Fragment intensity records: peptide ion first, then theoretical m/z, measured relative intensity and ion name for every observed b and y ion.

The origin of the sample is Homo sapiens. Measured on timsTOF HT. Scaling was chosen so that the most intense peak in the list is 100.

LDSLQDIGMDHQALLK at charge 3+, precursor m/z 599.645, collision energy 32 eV
<pre>
229.118: 39.3 <b2>
316.150: 27.0 <b3>
444.318: 46.6 <y4>
506.766: 100.0 <y9++>
557.293: 34.4 <b5>
563.308: 36.2 <y10++>
572.377: 35.6 <y5>
684.851: 49.1 <y12++>
709.436: 47.2 <y6>
784.909: 27.6 <y14++>
785.404: 46.0 <b7>
824.462: 27.0 <y7>
842.425: 37.4 <b8>
1012.524: 22.1 <y9>
1368.694: 24.5 <y12>
</pre>

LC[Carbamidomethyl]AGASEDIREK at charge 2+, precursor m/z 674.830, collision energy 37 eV
<pre>
345.159: 67.0 <b3>
545.341: 34.0 <y4>
689.292: 77.6 <b7>
876.442: 100.0 <y7>
1004.501: 81.9 <y9>
1075.538: 77.6 <y10>
</pre>

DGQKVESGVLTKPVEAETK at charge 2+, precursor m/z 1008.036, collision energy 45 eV
<pre>
528.278: 100.0 <b5>
577.283: 26.6 <y5>
657.320: 60.6 <b6>
744.352: 37.2 <b7>
773.404: 35.1 <y7>
</pre>

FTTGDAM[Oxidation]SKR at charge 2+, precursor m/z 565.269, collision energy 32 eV
<pre>
537.281: 71.7 <y4>
608.318: 75.0 <y5>
723.345: 52.2 <y6>
780.367: 47.8 <y7>
881.415: 85.9 <y8>
982.462: 100.0 <y9>
</pre>